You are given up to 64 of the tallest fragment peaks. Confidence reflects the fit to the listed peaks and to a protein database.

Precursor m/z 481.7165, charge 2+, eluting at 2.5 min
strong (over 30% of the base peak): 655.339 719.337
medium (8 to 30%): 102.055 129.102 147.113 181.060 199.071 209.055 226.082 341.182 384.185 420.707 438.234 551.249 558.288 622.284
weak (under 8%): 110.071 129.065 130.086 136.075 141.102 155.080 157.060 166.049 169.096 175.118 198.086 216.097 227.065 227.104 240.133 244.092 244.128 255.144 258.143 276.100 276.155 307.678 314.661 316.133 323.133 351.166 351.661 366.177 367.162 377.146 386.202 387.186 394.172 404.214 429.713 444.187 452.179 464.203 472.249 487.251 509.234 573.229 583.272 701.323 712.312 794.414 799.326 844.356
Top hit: ENPAM[+15.9949]QEK (prob. 0.99)
Mods: oxidation on M5; Calculated monoisotopic mass: 961.4175 Da; Precursor mass error: +1.0 ppm; Matched intensity: 67%; Backbone bonds with an ion: 6 of 7; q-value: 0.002; Observed mass: 961.418 Da
Explained peaks: 102.055 is a1 | 129.102 is y1-H2O | 130.086 is y1-NH3 | 141.102 is int(PA-CO) | 147.113 is y1 | 169.096 is int(PA) | 216.097 is a2 | 226.082 is b2-H2O | 227.065 is b2-NH3 | 244.092 is b2 | 258.143 is y2-H2O | 276.100 is int(M[+15.9949]Q) | 276.155 is y2 | 316.133 is int(PAM[+15.9949]) | 323.133 is b3-H2O | 351.166 is y6-H2O++ | 351.661 is y6-NH3++ | 386.202 is y3-H2O | 387.186 is y3-NH3 | 394.172 is b4-H2O | 404.214 is y3 | 444.187 is int(PAM[+15.9949]Q) | 487.251 is y4-CH4SO | 551.249 is y4 | 558.288 is y5-CH4SO | 573.229 is int(PAM[+15.9949]QE) | 622.284 is y5 | 655.339 is y6-CH4SO | 701.323 is y6-H2O | 719.337 is y6

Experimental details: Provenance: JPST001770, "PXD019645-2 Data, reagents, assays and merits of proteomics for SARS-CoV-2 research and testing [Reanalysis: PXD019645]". The proteins were cleaved with trypsin. Data acquired on Orbitrap Fusion Lumos.